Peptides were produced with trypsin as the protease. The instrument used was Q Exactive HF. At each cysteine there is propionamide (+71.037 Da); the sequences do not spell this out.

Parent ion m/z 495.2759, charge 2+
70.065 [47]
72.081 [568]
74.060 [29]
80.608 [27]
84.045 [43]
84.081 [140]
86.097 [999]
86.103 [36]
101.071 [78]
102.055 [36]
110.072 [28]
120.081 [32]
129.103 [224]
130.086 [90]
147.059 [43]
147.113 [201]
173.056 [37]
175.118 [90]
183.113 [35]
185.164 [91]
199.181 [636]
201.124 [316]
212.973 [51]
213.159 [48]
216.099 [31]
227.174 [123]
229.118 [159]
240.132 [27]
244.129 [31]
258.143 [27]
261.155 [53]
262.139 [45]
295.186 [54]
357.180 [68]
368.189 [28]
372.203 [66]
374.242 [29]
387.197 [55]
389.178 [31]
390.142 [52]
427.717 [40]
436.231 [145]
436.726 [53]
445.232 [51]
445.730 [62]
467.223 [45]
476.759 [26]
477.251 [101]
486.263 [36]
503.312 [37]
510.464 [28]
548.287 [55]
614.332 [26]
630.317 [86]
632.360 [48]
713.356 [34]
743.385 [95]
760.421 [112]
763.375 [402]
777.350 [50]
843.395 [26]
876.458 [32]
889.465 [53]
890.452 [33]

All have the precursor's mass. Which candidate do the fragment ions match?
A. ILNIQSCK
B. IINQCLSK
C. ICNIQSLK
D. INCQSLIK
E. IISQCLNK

It's E: IISQCLNK. The number of matched b and y ions is 4 for A, 4 for B, 2 for C, 2 for D and 7 for E.

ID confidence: very high, 99%
What each peak is:
Imm-L/I: 86.097
a_2: 199.181
y_6: 763.375
int. IS: 201.124
y_1-H2O: 129.103
y_1: 147.113
Imm-K-NH3: 84.081
b_2: 227.174
y_1-NH3: 130.086
Imm-Q: 101.071
y_4: 548.287
y_2: 261.155
int. SQC: 390.142
Imm-Q-NH3: 84.045
int. IS-H2O: 183.113
y_7: 876.458
int. SQ: 216.099
y_2-NH3: 244.129
y_3: 374.242